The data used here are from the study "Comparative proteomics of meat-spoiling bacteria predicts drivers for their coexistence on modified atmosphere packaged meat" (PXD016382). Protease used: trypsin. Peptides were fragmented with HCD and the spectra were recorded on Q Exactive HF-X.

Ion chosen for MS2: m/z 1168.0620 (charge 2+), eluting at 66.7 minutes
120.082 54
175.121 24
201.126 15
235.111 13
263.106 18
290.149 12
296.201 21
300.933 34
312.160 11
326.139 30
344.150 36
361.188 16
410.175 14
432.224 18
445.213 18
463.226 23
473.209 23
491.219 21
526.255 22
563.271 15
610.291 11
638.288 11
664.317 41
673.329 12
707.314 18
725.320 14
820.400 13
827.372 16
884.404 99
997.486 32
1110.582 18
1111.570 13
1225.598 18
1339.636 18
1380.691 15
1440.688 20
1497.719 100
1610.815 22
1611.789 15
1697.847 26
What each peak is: {"y1 +R": 175.121, "y2 +D": 290.149, "y3 +A": 361.188, "y4 +A": 432.224, "y5 +M": 563.271, "y6 +T": 664.317, "y7 +Y": 827.372, "y8 +G": 884.404, "y9 +I": 997.486, "y10 +L": 1110.582, "y11 +D": 1225.598, "y12 +N": 1339.636, "y13 +T": 1440.688, "y14 +G": 1497.719, "y15 +I": 1610.815, "y16 +S": 1697.847, "b3 +EVD": 344.150, "b4 +F": 491.219, "b5 +F": 638.288, "b6 +S": 725.320, "b3-H2O": 326.139, "b4-H2O": 473.209, "b6-H2O": 707.314, "b7-H2O": 820.400, "a2": 201.126, "a4": 463.226, "a5": 610.291, "internal FS": 235.111, "internal DF": 263.106, "internal DFF": 410.175, "immonium F": 120.082}
Peptide call: EVDFFSIGTNDLIGYTMAADR 0.99
Modified residues: none
Mass error: +11.0 ppm
Bond coverage: 18 of 20
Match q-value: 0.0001
Neutral mass: 2334.109 Da
Order taken from the database: E1-D3